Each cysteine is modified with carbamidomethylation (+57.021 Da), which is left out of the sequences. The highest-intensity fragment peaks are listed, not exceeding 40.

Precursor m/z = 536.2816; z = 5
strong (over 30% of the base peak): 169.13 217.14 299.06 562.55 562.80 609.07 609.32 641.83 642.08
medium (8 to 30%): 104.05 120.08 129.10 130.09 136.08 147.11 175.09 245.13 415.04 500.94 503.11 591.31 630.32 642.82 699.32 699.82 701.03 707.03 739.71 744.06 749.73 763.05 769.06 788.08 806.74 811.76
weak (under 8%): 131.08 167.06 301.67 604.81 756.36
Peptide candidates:
1) IMADIRAQYDELARKNREELDK (prob. 0.90)
Modifications: none | Elemental formula: C113H189N35O38S | Theoretical neutral mass: 2676.3653 Da | Precursor mass error: +2.3 ppm | Matched intensity: 26% | Backbone bonds with an ion: 6 of 21 | Species: Homo sapiens | Observed mass: 2676.372 Da
Marked peaks:
| m/z | ion |
|---|---|
| 217.14 | a2 |
| 811.76 | y20+++ |
| 788.08 | y19+++ |
| 104.05 | immonium M |
| 749.73 | y18+++ |
| 147.11 | y1 |
| 630.32 | b16+++ |
| 130.09 | y1-NH3 |
| 129.10 | y1-H2O |
| 500.94 | y12+++ |
| 136.08 | immonium Y |
| 245.13 | b2 |

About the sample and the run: The sample comes from Homo sapiens. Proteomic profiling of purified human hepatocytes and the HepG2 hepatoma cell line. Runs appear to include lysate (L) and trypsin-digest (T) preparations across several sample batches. The protease used was trypsin. Fragmented by HCD.